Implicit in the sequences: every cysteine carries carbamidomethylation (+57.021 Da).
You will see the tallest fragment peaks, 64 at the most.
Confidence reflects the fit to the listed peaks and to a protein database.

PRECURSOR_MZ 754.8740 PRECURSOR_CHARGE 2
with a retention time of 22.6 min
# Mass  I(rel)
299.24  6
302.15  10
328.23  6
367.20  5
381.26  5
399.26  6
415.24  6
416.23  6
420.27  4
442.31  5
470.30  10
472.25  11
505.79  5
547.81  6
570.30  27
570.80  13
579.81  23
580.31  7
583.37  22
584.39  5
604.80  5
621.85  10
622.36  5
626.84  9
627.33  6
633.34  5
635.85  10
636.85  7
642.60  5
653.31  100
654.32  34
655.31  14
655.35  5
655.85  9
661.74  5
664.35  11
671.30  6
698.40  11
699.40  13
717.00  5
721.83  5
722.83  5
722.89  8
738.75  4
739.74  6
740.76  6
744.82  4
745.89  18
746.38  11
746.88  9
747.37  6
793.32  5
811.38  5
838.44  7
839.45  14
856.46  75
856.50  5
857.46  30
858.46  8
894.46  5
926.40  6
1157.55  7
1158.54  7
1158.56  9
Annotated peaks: 653.31 (y6), 811.38 (y8), 926.40 (y9), 328.23 (b4), 399.26 (b5), 470.30 (b6), 583.37 (b7), 698.40 (b8), 856.46 (b10), 1157.55 (b13), 635.85 (b14(2+)), 664.35 (b15(2+)), 793.32 (y8-H2O), 381.26 (b5-H2O), 838.44 (b10-H2O), 839.45 (b10-NH3), 442.31 (a6), 745.89 (precursor-H2O(2+)), 584.39 (b7 M+1), 654.32 (y6 M+1)
Top hit: AGAKAALDGTPGM[Oxidation]IGY [0.98]
Modified residues: oxidation on M13
Theoretical neutral mass: 1507.7341 Da
Precursor error: -0.4 ppm
Organism: Homo sapiens
Stretches of unproven order: A1-K4, G9-T10, P11-M13

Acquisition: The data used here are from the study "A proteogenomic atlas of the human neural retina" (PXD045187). The sample under study is from Homo sapiens. Sample conditions: material: neural retina; clinical group: healthy (no visual impairment). Proteolysis: chymotrypsin. Instrument | timsTOF Pro 2. Expect fragment mass errors of up to 0.5 m/z.